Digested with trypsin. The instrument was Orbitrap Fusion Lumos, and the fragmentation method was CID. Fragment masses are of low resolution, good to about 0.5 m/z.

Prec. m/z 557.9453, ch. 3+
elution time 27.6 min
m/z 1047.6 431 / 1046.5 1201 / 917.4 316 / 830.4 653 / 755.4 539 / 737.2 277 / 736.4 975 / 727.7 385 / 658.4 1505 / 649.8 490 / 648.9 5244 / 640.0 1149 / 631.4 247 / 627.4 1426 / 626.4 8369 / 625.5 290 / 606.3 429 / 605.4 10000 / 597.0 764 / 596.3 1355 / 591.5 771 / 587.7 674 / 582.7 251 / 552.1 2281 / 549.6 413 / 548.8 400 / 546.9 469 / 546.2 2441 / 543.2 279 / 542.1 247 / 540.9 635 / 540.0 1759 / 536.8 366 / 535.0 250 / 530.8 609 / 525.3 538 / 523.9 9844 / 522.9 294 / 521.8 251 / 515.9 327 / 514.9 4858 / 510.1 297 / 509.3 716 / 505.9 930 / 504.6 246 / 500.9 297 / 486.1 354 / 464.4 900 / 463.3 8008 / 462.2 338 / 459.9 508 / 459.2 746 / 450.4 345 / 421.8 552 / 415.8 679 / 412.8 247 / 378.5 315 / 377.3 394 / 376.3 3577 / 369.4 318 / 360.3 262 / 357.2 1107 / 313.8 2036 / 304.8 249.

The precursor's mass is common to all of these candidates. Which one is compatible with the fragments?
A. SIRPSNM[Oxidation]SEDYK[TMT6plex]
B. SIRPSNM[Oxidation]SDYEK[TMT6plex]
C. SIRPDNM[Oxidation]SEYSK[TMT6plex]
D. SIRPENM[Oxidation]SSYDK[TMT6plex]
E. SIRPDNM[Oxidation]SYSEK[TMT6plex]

SIRPDNM[Oxidation]SEYSK[TMT6plex], candidate C. Looking at matched b and y ions, we get 8 for A, 7 for B, 19 for C, 7 for D and 14 for E.

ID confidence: 99%
Annotation: 376.3 [y1], 463.3 [y2], 626.4 [y3], 313.8 [y3++], 755.4 [y4], 658.4 [y9++], 736.4 [y10++], 357.2 [b3], 830.4 [b7], 415.8 [b7++], 917.4 [b8], 459.2 [b8++], 1046.5 [b9], 523.9 [b9++], 605.4 [b10++], 648.9 [b11++], 514.9 [b9-H2O++], 596.3 [b10-H2O++], 640.0 [b11-H2O++], 377.3 [y1 13C], 464.4 [y2 13C], 627.4 [y3 13C], 1047.6 [b9 13C]